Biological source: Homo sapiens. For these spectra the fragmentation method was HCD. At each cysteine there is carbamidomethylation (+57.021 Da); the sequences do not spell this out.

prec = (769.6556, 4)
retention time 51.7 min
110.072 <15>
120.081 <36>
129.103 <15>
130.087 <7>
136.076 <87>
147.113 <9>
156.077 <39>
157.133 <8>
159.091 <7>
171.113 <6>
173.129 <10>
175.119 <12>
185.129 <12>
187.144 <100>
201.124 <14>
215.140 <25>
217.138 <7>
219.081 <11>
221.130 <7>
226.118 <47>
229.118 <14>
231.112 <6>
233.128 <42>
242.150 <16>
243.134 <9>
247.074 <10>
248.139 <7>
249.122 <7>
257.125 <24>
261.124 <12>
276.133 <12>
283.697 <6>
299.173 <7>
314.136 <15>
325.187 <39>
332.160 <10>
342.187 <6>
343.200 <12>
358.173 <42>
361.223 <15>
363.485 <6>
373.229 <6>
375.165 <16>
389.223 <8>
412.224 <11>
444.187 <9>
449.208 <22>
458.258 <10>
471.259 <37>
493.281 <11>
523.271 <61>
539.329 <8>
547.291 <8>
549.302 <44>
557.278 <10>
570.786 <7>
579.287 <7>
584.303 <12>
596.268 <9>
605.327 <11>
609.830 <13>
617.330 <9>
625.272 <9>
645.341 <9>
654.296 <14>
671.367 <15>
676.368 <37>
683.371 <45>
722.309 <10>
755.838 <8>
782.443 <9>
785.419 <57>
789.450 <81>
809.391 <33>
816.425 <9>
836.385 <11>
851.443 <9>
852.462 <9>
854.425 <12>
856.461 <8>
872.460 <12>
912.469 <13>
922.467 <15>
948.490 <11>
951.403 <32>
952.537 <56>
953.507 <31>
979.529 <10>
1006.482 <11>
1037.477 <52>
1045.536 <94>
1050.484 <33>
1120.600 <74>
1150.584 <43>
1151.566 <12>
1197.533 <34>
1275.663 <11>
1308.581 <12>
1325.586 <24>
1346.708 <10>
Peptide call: SKLEFAIYPAPQVSTAVVEPYNSILTTH (firm)
Theoretical neutral mass: 3074.5965 Da
Error: -1.0 ppm
Intensity explained: 40%
Measured neutral mass: 3074.593 Da
Stretches of unproven order: S1-E4, Y8-A10, P11-V13, S14-A16, V17-E19, S23-I24
Annotated peaks:
- y1, 156.08
- y2, 257.13
- y3, 358.17
- y4, 471.26
- y6, 671.37
- y7, 785.42
- y8, 948.49
- y9, 1045.54
- y9++, 523.27
- y15++, 816.43
- b4, 458.26
- b5, 605.33
- b6, 676.37
- b7, 789.45
- b10, 1120.60
- b16++, 852.46
- y10-NH3++, 579.29
- internal PQV, 325.19
- internal YPA, 332.16
- internal PYN, 375.17
- internal PAPQV, 493.28
- internal PQVSTA, 584.30
- imm H, 110.07
- imm F, 120.08
- imm Y, 136.08